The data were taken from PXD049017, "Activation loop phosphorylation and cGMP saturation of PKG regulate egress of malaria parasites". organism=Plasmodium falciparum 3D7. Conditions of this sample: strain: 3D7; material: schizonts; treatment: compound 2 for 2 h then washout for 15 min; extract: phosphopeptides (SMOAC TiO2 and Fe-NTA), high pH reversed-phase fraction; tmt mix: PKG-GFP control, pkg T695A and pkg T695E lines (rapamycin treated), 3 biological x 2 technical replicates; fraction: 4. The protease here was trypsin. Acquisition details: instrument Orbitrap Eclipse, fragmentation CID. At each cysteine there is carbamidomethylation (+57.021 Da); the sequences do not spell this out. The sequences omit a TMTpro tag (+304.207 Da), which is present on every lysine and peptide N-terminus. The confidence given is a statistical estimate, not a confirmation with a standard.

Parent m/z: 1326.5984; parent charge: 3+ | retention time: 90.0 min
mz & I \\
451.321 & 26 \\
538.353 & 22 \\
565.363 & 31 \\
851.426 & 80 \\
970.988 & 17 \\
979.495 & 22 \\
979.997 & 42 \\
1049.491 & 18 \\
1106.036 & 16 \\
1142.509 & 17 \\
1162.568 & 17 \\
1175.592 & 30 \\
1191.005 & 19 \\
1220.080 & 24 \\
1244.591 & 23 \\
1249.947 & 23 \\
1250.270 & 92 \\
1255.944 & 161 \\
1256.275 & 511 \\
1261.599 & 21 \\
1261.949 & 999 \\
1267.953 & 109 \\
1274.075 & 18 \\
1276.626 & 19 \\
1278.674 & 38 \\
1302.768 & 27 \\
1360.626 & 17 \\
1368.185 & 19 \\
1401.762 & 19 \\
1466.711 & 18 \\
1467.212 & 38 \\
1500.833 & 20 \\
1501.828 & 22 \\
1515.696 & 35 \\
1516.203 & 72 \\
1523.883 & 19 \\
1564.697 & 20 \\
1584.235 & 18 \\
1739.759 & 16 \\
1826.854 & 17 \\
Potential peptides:
1. VSMNDS[+79.9663]ELS[+79.9663]LNNHDNNNDVIINNNMHGGK (0.90)
Formula: C144[13C]14H257N45[15N]4O62P2S2; Theoretical neutral mass: 3976.7731 Da; Precursor error: +0.1 ppm; Explained intensity: 12%; Cleavages seen: 8 of 28; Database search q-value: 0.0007; Source protein: AP2 domain transcription factor, putative (PF3D7_1107800, Q8IIS4); Measured neutral mass: 3976.773 Da; Residues whose order the peaks leave open: V1-D5, S6-N11, N12-D14, N15-D18, N22-H26
Annotation: {"451.321": "y1", "565.363": "y3", "851.426": "b5", "970.988": "y15-NH3++", "979.495": "y15++", "979.997": "y15++ 13C", "1049.491": "b7-H3PO4", "1162.568": "y18++", "1175.592": "y8", "1401.762": "y10", "1500.833": "y11", "1501.828": "y11 13C"}